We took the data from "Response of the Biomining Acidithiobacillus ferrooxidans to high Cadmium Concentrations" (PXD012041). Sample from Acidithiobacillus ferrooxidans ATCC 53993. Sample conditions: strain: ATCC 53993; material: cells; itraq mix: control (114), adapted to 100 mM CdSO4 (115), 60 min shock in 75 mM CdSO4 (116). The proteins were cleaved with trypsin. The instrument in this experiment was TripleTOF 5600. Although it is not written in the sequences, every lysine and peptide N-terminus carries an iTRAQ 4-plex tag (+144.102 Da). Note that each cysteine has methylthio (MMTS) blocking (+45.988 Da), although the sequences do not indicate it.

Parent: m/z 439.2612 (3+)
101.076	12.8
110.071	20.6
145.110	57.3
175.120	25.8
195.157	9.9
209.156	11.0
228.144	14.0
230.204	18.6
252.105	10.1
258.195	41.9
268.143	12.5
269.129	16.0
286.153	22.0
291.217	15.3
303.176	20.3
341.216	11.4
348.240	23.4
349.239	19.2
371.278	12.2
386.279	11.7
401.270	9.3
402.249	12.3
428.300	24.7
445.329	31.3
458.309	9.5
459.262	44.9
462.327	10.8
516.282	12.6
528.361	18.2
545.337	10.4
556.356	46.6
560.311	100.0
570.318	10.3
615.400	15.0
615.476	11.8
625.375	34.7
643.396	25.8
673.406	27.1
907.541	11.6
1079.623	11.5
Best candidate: ILGQSITGVQR
Estimated confidence: firm, 99%
PTMs: only the fixed ones | Error: -9.4 ppm | Intensity explained: 61% | Bond coverage: 10 of 10 | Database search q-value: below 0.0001 | Species: Acidithiobacillus ferrooxidans | Observed mass: 1314.762 Da | Stretches of unproven order: none
Peak assignments:
| m/z | ion |
|---|---|
| 145.110 | whole tag |
| 175.120 | y1 |
| 258.195 | b1 |
| 286.153 | y2-NH3 |
| 303.176 | y2 |
| 371.278 | b2 |
| 402.249 | y3 |
| 428.300 | b3 |
| 459.262 | y4 |
| 528.361 | a4 |
| 556.356 | b4 |
| 560.311 | y5 |
| 615.400 | a5 |
| 625.375 | b5-H2O |
| 643.396 | b5 |
| 673.406 | y6 |